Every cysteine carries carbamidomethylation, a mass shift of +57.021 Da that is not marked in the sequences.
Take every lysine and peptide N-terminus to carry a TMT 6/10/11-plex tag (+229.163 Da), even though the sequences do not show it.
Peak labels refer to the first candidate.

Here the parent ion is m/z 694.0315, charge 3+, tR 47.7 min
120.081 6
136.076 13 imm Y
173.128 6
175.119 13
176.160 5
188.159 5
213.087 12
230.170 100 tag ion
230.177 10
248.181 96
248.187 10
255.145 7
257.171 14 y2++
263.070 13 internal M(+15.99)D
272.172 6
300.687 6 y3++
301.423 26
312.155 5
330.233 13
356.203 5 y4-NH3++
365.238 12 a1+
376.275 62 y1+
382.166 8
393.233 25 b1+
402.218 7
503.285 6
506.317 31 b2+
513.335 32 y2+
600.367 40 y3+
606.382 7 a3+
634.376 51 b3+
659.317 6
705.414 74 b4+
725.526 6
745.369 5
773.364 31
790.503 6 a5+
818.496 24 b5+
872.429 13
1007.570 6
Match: YLQAIM(+15.99)DSNAQSHK (prob. 90%)
Modified residues: oxidation on M6; Elemental formula: C84[13C]8H148N22[15N]2O28S; Mass error: -4.7 ppm; Explained intensity: 63%; Protein match: Phosphatidylinositol-3,5-bisphosphate 3-phosphatase MTMR2 (Mtmr2, Q9Z2D1); Location: 302-315; Observed mass: 2079.073 Da; Order not shown by the fragments: M6-Q11

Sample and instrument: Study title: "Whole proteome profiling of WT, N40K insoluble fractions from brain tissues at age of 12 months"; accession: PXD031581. Taxonomy: Mus musculus. Insoluble proteome of hippocampus from 12-month-old wild-type and N40K transgenic mice (splicing-related Alzheimer's disease model) was profiled to find protein changes in insoluble fractions. Samples were TMT-multiplexed and fractionated by basic pH reverse-phase chromatography before LC-MS/MS. Conditions of this sample: run type: fraction series; material: hippocampus; time: 12 months of age; extract: RIPA-insoluble fraction (8 M urea, 2% SDS); tmt mix: wild type and N40K transgenic; fraction: 25. Protein digestion was performed with trypsin. Fragmentation: HCD; instrument: Q Exactive HF.